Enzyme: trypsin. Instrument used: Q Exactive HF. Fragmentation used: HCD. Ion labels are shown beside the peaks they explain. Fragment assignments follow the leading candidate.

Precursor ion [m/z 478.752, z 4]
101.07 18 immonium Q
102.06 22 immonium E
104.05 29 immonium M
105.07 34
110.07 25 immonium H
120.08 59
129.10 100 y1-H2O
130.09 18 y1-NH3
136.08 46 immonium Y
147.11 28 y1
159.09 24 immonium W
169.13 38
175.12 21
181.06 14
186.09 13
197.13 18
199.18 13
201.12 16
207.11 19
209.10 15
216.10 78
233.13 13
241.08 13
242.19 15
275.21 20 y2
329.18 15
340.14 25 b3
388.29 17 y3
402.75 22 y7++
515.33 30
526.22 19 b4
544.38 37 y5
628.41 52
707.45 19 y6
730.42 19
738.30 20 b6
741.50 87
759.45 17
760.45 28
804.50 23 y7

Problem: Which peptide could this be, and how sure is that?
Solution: MAHWPDLQEPYGVIKK 99%